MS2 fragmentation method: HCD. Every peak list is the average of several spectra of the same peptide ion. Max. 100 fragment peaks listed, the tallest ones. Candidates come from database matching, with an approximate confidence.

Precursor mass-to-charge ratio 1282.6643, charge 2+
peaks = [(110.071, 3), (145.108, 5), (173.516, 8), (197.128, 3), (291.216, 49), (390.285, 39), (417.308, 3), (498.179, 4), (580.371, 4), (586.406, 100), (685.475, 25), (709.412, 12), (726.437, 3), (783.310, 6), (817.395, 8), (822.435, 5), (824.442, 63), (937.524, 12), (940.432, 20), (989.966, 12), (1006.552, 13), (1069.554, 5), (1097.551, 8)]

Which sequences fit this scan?
[iTRAQ4plex]-K[iTRAQ4plex]YEDIC[Carbamidomethyl]PTSHNMDVPVVK[iTRAQ4plex]
Match confidence: 99%
Other candidates: none found

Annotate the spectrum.
586.406 -> y4, 824.442 -> b4, 291.216 -> y1, 390.285 -> y2, 685.475 -> y5, 940.432 -> b13++, 989.966 -> b14++, 709.412 -> b3, 937.524 -> b5, 1097.551 -> b6, 817.395 -> b11++, 1069.554 -> a6, 145.108 -> cleaved tag, 498.179 -> internal HNMD, 580.371 -> b2, 197.128 -> internal VP, 417.308 -> b1, 110.071 -> immonium H